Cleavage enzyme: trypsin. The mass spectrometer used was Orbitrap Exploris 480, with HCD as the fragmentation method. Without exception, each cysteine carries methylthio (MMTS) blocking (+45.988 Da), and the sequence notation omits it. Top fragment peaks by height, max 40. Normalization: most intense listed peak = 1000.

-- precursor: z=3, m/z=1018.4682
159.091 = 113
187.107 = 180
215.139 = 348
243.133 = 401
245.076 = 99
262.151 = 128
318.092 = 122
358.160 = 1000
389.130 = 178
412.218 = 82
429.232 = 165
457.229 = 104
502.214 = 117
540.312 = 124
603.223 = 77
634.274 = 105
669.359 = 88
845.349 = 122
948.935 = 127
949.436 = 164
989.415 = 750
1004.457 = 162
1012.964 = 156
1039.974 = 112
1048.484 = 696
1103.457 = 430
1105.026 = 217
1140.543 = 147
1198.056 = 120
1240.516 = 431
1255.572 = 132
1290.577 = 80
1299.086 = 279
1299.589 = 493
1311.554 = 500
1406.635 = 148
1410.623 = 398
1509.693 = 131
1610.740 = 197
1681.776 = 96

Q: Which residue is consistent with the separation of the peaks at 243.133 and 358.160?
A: Subtraction gives 115.027, which matches the residue mass of aspartate (D) (115.027).

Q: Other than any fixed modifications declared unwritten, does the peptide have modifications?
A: Modifications to report: none.

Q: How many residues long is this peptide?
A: 28 residues.

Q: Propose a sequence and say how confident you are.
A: LEDVSDDAIAQNTATVVAHNPEENEESR (99%)

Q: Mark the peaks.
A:
262.15,y2
634.27,y5
989.42,y8
1103.46,y9
1240.52,y10
1311.55,y11
1410.62,y12
1509.69,y13
1610.74,y14
1681.78,y15
948.94,y17(2+)
1012.96,y18(2+)
1048.48,y19(2+)
1105.03,y20(2+)
1140.54,y21(2+)
1198.06,y22(2+)
1255.57,y23(2+)
1299.09,y24(2+)
243.13,b2
358.16,b3
457.23,b4
845.35,b8
1004.46,y18-NH3(2+)
1039.97,y19-NH3(2+)
1290.58,y24-NH3(2+)
215.14,a2
429.23,a4
187.11,internal VS
245.08,internal ED
318.09,internal SDD
389.13,internal SDDA
949.44,y17(2+)+i
1299.59,y24(2+)+i

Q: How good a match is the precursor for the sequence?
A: Calculated m/z: 1018.4692; error: -1.0 ppm.

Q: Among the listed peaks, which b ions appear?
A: b2, b3, b4 and b8.

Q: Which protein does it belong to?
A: AIG1-type G domain-containing protein (AXG93_3296s1110, A0A176WM66), residues 637 to 664.

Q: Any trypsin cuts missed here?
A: The peptide contains none.